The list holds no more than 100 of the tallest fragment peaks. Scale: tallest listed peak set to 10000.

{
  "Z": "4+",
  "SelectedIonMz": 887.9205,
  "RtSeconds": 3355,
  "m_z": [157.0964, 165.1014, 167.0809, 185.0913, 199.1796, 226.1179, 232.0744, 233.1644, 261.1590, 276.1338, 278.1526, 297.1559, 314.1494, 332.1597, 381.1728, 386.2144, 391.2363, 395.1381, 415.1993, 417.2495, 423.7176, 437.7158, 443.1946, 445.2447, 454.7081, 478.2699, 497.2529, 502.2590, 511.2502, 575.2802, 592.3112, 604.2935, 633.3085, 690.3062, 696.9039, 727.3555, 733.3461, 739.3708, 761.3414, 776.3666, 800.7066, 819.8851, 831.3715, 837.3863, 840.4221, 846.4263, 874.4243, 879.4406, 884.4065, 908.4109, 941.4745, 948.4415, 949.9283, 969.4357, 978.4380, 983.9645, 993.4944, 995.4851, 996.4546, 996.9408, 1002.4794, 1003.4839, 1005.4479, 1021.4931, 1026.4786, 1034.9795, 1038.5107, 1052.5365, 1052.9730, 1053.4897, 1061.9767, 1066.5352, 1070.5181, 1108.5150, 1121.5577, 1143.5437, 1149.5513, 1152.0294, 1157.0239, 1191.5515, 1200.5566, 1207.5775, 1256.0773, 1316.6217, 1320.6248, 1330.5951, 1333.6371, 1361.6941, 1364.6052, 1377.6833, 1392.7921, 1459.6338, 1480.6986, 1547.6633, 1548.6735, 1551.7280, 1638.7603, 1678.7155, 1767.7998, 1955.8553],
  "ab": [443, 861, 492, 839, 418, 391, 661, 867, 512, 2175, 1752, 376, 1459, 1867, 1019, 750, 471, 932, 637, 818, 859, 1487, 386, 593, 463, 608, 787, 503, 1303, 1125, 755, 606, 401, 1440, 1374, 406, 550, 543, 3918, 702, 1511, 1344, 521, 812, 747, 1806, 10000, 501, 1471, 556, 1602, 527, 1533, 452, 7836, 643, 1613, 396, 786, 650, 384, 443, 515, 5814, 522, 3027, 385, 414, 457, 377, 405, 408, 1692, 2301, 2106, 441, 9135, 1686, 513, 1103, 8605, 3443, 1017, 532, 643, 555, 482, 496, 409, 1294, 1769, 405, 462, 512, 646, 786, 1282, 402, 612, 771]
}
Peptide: FRC[Carbamidomethyl]PEALFQPSFLGMESC[Propionamide]GIHETTFNSIMK (high, 90%)
Modifications: carbamidomethylation on C3 and propionamide on C18
Elemental formula: C157H238N40O46S4
Error: +3.7 ppm
Intensity explained: 80%
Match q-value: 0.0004
Neutral mass: 3547.653 Da
Residues whose order the peaks leave open: F1-E5, G19-I20, T24-F25, M29-K30
Fragment ions: 157.0964: PS-CO internal, 167.0809: PS-H2O internal, 185.0913: PS internal, 226.1179: QP internal, 232.0744: C[Propionamide]G internal, 233.1644: LF-CO internal, 261.1590: LF internal, 276.1338: FQ internal, 278.1526: y2, 314.1494: PSF-H2O internal, 332.1597: PSF internal, 381.1728: b6^2, 391.2363: y3, 437.7158: b7^2, 445.2447: PSFL internal, 478.2699: y4, 511.2502: b8^2, 575.2802: b9^2, 592.3112: y5, 604.2935: y10^2, 633.3085: PSFLGM internal, 690.3062: b5, 733.3461: a6, 761.3414: b6, 776.3666: y13^2, 800.7066: y21^3, 819.8851: y14^2, 840.4221: y7, 846.4263: a7, 874.4243: b7, 884.4065: y15^2, 941.4745: y8, 949.9283: y16^2, 969.4357: y17-H2O^2, 978.4380: y17^2, 993.4944: a8, 1003.4839: b8-H2O, 1021.4931: b8, 1034.9795: y18^2, 1070.5181: y9, 1108.5150: y19^2, 1121.5577: a9, 1149.5513: b9, 1152.0294: y20^2, 1191.5515: y21-H2O^2, 1200.5566: y21^2, 1207.5775: y10, 1256.0773: y22-NH3^2, 1316.6217: b11-NH3, 1333.6371: b11, 1377.6833: y12, 1480.6986: b12, 1551.7280: y13, 1638.7603: y14, 1767.7998: y15, 1955.8553: y17

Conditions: The sample material stems from Homo sapiens. Sample conditions: strain: HEK-293T; material: cells; genotype: Flag empty vector; treatment: anti-Flag immunoprecipitation; time: 48 h after transfection; extract: Flag M2-agarose pull-down, SDS-PAGE. Digestion was done with trypsin. Tandem mass spectra were obtained on Orbitrap Fusion Lumos by means of HCD fragmentation.